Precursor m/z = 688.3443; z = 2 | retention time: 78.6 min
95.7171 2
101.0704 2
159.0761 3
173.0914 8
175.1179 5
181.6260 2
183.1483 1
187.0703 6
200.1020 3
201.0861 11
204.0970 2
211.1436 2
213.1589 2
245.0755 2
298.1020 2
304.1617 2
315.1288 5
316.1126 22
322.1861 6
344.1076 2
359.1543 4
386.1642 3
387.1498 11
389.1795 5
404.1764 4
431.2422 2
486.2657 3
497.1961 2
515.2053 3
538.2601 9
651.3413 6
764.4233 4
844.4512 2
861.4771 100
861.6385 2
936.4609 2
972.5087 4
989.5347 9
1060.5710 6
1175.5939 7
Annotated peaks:
175.1179 y1
322.1861 y2
538.2601 y4
651.3413 y5
764.4233 y6
861.4771 y7
431.2422 y7++
989.5347 y8
1060.5710 y9
1175.5939 y10
201.0861 b2
316.1126 b3
387.1498 b4
515.2053 b5
844.4512 y7-NH3
972.5087 y8-NH3
486.2657 y8-H2O++
298.1020 b3-H2O
497.1961 b5-H2O
173.0914 a2
359.1543 a4
159.0761 internal-DA-CO
183.1483 internal-PL-CO
187.0703 internal-DA
200.1020 internal-AQ
211.1436 internal-PL
245.0755 internal-ED
315.1288 internal-DAQ
101.0704 imm. Q
Peptide: AEDAQPLLSEFR
Match probability: 0.99
Modifications: none; Calculated mass: 1374.6779 Da; Mass error: -2.8 ppm; Cleavages seen: 9 of 11; Species: Arabidopsis thaliana; Peptide ends: one end was not made by the enzyme

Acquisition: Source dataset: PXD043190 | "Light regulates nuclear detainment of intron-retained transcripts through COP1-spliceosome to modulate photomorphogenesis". The sample is from Arabidopsis thaliana. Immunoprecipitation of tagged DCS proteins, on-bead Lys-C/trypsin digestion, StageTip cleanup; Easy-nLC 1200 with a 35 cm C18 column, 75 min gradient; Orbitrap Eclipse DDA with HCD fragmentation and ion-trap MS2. Recorded for this sample: genotype: DCS2 overexpression (YFP tag); treatment: immunoprecipitation bait DCS2 (YFP tag). The digest was prepared with trypsin. Precursors were fragmented using HCD.